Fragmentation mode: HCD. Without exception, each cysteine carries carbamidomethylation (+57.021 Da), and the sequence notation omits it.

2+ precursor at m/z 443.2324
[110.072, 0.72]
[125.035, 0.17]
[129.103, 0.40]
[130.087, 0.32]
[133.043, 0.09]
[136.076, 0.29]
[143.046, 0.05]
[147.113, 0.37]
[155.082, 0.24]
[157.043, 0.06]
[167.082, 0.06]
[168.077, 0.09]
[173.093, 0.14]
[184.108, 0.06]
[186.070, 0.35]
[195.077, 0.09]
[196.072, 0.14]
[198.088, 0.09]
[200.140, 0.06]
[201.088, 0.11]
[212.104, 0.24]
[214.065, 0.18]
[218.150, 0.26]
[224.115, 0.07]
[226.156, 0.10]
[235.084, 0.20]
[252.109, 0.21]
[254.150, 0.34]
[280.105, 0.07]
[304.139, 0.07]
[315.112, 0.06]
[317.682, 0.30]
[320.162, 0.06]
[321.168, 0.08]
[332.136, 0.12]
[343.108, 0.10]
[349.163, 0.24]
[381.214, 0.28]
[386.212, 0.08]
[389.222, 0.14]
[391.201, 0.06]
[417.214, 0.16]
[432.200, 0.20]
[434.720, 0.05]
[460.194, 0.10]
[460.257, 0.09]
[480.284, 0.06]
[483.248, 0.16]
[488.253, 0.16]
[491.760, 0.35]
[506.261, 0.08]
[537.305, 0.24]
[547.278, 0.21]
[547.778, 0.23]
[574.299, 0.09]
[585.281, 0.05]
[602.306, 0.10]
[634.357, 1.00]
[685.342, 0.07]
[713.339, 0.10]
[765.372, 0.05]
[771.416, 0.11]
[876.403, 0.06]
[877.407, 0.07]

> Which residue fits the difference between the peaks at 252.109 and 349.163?
The observed gap, 97.054, agrees with the residue mass of proline (P), 97.053.

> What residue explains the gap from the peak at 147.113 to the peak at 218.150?
The interval measures 71.037 and matches alanine (A), residue mass 71.037.

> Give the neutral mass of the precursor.
884.450 Da, which is the difference m/z − 1.00728 multiplied by 2.

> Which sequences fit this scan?
NHPGVYAK
Est. probability: 0.99

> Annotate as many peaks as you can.
Imm-H 110.07 | y1-H2O 129.10 | y1-NH3 130.09 | Imm-Y 136.08 | y1 147.11 | internal-PG 155.08 | y2-H2O 200.14 | y2 218.15 | a2 224.12 | b2-NH3 235.08 | b2 252.11 | internal-PGV 254.15 | y6^2+ 317.68 | internal-GVY 320.16 | a3 321.17 | b3-NH3 332.14 | b3 349.16 | y3 381.21 | y7^2+ 386.21 | internal-GVYA 391.20 | internal-PGVY 417.21 | parent-NH3^2+ 434.72 | y4 480.28 | internal-PGVYA 488.25 | y5 537.31 | y6 634.36 | y7 771.42